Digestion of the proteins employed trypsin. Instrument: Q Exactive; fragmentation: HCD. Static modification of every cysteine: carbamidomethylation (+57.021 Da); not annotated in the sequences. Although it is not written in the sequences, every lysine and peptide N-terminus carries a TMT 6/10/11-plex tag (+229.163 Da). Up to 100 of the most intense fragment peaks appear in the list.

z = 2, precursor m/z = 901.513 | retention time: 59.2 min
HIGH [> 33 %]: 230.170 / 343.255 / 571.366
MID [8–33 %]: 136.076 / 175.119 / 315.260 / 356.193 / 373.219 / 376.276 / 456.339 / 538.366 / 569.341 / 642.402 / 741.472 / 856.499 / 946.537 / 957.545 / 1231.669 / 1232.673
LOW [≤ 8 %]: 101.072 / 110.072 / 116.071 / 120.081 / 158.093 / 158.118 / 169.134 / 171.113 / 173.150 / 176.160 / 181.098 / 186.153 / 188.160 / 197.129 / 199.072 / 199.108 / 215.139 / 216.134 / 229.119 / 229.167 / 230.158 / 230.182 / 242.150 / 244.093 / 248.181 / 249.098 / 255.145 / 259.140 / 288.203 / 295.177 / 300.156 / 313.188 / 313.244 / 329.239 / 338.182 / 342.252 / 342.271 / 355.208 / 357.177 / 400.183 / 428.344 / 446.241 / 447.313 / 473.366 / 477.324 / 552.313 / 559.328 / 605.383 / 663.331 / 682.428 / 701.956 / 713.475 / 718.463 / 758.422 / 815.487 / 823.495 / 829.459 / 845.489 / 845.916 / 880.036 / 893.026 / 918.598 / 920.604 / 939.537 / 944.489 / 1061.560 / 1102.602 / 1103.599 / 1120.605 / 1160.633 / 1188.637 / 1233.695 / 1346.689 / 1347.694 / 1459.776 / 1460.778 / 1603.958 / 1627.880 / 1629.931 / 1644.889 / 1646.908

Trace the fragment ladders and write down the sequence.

With m/z 901.513 and charge 2+, the precursor has a neutral mass of 1801.011 Da.

From the C-terminus, the y series, with water plus one proton (19.018) as its origin:
y1 175.119: +156.101 = R
y3 373.219: +198.100 = a gap, perhaps P + T
y5 569.341: +196.122 = a gap, perhaps P + V
y6 682.428: +113.087 = L/I
y7 845.489: +163.061 = Y
y8 946.537: +101.048 = T
y9 1061.560: +115.023 = D
y10 1160.633: +99.073 = V
y11 1231.669: +71.036 = A
y12 1346.689: +115.020 = D
y13 1459.776: +113.087 = L/I
Step from the final y ion to the whole peptide (MH+): 342.24 = L/I with the terminal +229.16

b series, read from the N-terminus, starting from a proton (1.007):
b1 343.255: +342.248 = L/I with the terminal +229.16
b2 456.339: +113.084 = L/I
b3 571.366: +115.027 = D
b4 642.402: +71.036 = A
b5 741.472: +99.070 = V
b6 856.499: +115.027 = D
b7 957.545: +101.046 = T
b8 1120.605: +163.060 = Y
b9 1233.695: +113.090 = L/I

Partial sequence: LLDAVDTYL<gap 196.122><gap 198.100>R. L stands for leucine or isoleucine, which have the same mass.

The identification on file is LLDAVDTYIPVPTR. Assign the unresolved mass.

- PV: calculated 196.121, observed 196.122
- PT: calculated 198.100, observed 198.100
The whole peptide comes to 1801.019 Da, against 1801.011 measured.

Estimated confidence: 99%
Fragment matches:
* 136.08 = imm(Y)
* 158.09 = y1-NH3
* 169.13 = internal-PV-CO
* 171.11 = internal-AV
* 175.12 = y1
* 181.10 = internal-PT-H2O
* 197.13 = internal-PV
* 199.11 = internal-PT
* 229.12 = internal-LD
* 230.17 = whole tag
* 259.14 = y2-NH3
* 300.16 = internal-LDA
* 315.26 = a1
* 343.26 = b1
* 355.21 = y3-H2O
* 356.19 = y3-NH3
* 373.22 = y3
* 428.34 = a2
* 456.34 = b2
* 552.31 = y5-NH3
* 569.34 = y5
* 571.37 = b3
* 642.40 = b4
* 682.43 = y6
* 713.48 = a5
* 741.47 = b5
* 845.49 = y7
* 856.50 = b6
* 939.54 = b7-H2O
* 946.54 = y8
* 957.55 = b7
* 1061.56 = y9
* 1102.60 = b8-H2O
* 1120.61 = b8
* 1160.63 = y10
* 1231.67 = y11
* 1232.67 = y11 13C
* 1233.70 = b9
* 1346.69 = y12
* 1347.69 = y12 13C
* 1459.78 = y13